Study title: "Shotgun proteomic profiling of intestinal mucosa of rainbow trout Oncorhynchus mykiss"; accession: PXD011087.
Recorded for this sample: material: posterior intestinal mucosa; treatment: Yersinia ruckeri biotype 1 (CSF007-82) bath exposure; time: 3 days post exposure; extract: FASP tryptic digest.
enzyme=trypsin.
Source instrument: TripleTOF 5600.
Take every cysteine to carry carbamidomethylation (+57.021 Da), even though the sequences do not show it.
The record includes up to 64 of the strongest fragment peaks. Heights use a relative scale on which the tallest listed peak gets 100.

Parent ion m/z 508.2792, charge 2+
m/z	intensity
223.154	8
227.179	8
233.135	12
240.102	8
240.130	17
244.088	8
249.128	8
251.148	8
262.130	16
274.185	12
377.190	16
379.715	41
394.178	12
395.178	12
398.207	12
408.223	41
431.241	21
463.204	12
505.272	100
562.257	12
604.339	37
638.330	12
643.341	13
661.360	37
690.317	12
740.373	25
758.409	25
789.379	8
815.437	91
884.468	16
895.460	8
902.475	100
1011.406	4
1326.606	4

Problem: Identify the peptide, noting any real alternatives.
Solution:
#1 ISGPGVSSGVR 99%

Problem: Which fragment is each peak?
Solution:
- y2+, 274.185
- y5+, 505.272
- y6+, 604.339
- y7+, 661.360
- y8+, 758.409
- y8++, 379.715
- y9+, 815.437
- y9++, 408.223
- y10+, 902.475
- y7-H2O+, 643.341
- y10-H2O+, 884.468
- b3-H2O+, 240.130

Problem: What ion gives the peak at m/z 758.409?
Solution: Assignment for m/z 758.409: y8+, i.e. the last 8 residues (PGVSSGVR), charge 1+.

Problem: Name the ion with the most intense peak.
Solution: Ion y10+ is the peak at m/z 902.475: the last 10 residues (SGPGVSSGVR), charge 1+.

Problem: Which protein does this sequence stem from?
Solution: Filamin B, like (A0A8C7NL54), residues 1426 to 1436; the same sequence is also encoded elsewhere (other genes: 9).